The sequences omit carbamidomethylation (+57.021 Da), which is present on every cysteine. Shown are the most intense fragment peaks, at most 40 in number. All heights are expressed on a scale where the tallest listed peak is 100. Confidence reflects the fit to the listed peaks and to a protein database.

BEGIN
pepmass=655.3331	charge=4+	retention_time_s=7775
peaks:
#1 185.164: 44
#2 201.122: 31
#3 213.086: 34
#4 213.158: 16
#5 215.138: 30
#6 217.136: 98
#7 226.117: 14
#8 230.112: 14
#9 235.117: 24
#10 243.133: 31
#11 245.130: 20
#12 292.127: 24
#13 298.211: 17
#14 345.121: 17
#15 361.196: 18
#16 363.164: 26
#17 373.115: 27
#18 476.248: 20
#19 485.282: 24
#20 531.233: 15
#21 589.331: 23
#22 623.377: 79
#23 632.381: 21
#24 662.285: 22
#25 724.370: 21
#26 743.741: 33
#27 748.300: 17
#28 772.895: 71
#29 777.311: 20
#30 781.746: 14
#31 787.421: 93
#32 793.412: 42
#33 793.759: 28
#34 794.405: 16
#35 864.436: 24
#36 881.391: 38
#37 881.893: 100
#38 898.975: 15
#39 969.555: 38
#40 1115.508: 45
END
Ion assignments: 864.436 y8, 724.370 y14++, 772.895 y15++ +P, 292.127 b2 +YQ, 363.164 b3 +A, 476.248 b4 +L, 589.331 b5 +L
Interpretation: YQALLIPDCPGALNDLAHSGSLHR
Confidence in the match: 0.90
Also possible: n/a
Mods: only the fixed ones
Formula: C114H180N34O35S
Calculated mass: 2617.3071 Da
Error: -1.5 ppm
Cleavages seen: 7 of 23
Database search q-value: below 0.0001
Protein match: Glutamine amidotransferase-like class 1 domain-containing protein 1 (gatd1, A0A671WGE7)
Residues the ladder does not order: Y1-Q2, I6-C9, G11-L16, A17-R24

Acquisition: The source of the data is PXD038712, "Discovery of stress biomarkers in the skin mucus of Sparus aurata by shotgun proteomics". This sample is of Sparus aurata origin. Recorded for this sample: material: skin mucus; treatment: hypoxia. Proteolysis: trypsin. Measured on Q Exactive.